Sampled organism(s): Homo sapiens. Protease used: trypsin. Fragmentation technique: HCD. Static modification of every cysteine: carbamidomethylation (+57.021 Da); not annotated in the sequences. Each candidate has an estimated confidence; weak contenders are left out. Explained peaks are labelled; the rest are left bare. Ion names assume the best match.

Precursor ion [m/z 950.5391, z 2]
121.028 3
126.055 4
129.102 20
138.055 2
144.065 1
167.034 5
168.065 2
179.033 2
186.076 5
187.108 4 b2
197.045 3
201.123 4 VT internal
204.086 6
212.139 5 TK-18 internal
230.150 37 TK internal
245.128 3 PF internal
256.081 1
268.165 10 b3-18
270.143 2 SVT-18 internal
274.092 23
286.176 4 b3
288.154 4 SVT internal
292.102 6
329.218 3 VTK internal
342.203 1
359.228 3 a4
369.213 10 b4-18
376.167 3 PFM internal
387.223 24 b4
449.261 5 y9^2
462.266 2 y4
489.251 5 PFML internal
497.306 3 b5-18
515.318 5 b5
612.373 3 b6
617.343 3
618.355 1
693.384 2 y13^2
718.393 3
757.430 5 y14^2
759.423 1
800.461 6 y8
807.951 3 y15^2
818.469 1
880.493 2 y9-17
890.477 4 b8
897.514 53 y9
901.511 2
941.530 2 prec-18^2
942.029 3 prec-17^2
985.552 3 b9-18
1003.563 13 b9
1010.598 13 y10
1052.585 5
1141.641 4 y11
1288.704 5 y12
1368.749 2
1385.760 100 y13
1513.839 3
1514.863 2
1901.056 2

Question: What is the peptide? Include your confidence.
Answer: VSVTKPFMLPPVAASSLR
Estimated confidence: 0.99
Also possible: -

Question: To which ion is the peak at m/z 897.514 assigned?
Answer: m/z 897.514 is due to y9, that is, the last 9 residues (PPVAASSLR), charge 1+.

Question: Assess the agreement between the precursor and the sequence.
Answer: m/z (calc) = 950.5399; error = -0.8 ppm.